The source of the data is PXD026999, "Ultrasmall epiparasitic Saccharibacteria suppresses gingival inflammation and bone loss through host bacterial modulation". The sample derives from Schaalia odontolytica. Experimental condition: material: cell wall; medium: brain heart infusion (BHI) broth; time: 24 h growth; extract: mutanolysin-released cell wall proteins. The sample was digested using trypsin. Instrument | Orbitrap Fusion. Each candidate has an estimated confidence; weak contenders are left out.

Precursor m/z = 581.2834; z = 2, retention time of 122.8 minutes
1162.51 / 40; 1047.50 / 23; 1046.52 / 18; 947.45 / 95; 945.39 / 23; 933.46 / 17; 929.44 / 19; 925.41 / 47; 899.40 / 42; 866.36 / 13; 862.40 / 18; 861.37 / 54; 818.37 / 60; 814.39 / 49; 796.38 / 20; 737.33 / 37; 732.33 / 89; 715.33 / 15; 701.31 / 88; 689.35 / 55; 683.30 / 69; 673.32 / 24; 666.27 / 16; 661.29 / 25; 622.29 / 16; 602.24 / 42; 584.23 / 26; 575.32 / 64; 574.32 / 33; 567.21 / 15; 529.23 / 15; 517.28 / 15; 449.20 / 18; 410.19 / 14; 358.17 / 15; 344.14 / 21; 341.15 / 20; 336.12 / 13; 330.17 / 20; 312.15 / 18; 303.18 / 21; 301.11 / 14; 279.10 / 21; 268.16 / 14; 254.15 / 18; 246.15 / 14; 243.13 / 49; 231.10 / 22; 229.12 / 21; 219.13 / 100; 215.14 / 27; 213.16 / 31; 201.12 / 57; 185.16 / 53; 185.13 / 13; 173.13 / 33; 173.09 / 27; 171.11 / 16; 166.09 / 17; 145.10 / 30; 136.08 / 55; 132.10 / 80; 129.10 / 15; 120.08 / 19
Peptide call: TAGQDEVIESL
Match confidence: high, 99%
Modifications: none; Calculated mass: 1160.5561 Da; Precursor mass error: -3.3 ppm; Bonds covered: 7 of 10; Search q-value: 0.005; Protein match: Protein GrpE (grpE, A0A0V8RYD2); Protein positions: 113-123; Observed mass: 1160.552 Da; Termini: one end was not made by the enzyme
Fragment annotation: 132.10 (y1) | 145.10 (a2) | 173.09 (b2) | 201.12 (y2-H2O) | 219.13 (y2) | 301.11 (internal GQD) | 330.17 (y3-H2O) | 341.15 (b4-NH3) | 344.14 (internal DEV) | 358.17 (b4) | 584.23 (b6-H2O) | 602.24 (b6) | 673.32 (a7) | 683.30 (b7-H2O) | 701.31 (b7) | 796.38 (b8-H2O) | 814.39 (b8)